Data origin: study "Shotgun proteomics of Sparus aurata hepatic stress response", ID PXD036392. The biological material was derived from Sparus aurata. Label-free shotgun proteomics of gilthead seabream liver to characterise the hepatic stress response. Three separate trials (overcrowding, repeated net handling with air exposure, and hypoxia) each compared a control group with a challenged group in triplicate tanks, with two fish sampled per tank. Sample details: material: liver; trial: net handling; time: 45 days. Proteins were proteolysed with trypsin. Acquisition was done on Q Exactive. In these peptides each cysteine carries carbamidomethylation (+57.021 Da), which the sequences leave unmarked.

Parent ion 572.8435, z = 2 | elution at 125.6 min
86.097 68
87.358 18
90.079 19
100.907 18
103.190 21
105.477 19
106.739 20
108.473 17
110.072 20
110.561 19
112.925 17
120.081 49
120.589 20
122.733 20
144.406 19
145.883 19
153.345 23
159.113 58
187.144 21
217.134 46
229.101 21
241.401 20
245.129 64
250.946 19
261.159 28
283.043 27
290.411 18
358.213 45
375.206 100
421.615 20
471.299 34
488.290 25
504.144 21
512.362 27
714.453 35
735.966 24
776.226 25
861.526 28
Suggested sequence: SVPFIIIPMK
Certainty: 65%
Alternatives: anything else (prob. 35%)
Interpreted peaks: y3 at 375.206, y4 at 488.290, y6 at 714.453, y7 at 861.526, a2 at 159.113, int PFI at 358.213, int PFII at 471.299, L/I immonium at 86.097, F immonium at 120.081